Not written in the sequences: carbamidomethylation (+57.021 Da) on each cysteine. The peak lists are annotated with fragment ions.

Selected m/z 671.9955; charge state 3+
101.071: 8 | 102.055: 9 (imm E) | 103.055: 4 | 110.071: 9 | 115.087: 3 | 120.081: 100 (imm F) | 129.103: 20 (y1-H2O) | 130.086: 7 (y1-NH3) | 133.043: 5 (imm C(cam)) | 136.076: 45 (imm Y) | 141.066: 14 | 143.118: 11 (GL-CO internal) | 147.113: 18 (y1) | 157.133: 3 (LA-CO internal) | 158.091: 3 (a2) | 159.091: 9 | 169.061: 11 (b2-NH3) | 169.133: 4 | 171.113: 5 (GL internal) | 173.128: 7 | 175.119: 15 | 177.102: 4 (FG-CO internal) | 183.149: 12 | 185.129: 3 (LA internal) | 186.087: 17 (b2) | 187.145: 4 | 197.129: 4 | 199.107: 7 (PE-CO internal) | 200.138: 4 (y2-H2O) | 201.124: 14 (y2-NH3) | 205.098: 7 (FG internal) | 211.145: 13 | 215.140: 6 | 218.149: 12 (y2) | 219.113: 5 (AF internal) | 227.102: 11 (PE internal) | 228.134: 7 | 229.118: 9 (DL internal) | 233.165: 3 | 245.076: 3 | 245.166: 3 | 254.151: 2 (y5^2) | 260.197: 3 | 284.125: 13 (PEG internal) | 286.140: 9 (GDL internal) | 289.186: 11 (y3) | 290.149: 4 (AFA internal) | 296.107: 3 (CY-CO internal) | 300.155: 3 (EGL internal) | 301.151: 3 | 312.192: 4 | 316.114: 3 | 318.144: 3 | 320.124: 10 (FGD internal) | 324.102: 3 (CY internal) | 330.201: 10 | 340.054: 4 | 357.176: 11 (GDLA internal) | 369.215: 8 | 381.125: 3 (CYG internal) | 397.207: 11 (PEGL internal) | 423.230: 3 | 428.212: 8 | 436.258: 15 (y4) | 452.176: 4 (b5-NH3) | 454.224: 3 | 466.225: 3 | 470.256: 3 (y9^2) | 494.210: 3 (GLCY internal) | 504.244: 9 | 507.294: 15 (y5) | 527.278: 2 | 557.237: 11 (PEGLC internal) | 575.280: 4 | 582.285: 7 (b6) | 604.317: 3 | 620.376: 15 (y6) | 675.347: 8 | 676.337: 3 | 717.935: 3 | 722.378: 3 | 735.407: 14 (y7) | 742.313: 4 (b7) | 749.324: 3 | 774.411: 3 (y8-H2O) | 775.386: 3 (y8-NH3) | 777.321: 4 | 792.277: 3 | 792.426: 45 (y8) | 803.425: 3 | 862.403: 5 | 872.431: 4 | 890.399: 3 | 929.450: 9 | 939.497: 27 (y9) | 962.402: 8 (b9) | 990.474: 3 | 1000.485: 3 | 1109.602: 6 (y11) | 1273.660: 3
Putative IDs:
1. ANPEGLCYGLFGDLAFAAK, probability 0.99
Monoisotopic mass: 2012.9666 Da
Precursor mass error: -1.0 ppm
Bond coverage: 14 of 18
Protein match: GATOR2 complex protein WDR24 (WDR24, Q96S15)
Protein positions: 338-356
Protein's organism: Homo sapiens
Observed mass: 2012.965 Da

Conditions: The sample was taken from Homo sapiens. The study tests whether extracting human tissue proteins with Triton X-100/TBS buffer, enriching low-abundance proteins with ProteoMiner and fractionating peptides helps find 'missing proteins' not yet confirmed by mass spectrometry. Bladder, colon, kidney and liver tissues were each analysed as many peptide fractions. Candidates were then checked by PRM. Enzymatic digestion was performed using trypsin. Fragmentation method: HCD.